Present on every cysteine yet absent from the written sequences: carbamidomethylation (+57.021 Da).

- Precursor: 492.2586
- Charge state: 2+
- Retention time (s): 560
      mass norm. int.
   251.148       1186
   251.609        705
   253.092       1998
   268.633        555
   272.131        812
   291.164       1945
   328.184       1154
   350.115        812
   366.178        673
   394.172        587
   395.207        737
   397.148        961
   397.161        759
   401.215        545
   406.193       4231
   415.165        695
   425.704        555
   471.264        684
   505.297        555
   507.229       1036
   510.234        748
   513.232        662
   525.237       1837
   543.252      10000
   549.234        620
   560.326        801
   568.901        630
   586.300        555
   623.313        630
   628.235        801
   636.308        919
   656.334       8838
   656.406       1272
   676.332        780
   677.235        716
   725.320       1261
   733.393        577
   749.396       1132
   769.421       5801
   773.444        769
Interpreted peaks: y3 (291.164) | y4 (406.193) | y5 (543.252) | y5^2+ (272.131) | y6 (656.334) | y7 (769.421) | b3 (328.184) | y5-H2O (525.237) | b5-H2O (560.326) | int. IH (251.148) | int. HD (253.092) | int. IHD (366.178) | int. HDSG (397.148)
Rank 1: DVIIHDSGK
Match confidence: very strong
PTMs: none
Monoisotopic mass: 982.5084 Da
Precursor mass error: -5.8 ppm
Order not fixed by the main ion series: D1-V2, S7-K9

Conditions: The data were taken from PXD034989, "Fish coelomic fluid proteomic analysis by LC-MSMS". Cleaved with trypsin. The data come from timsTOF Pro.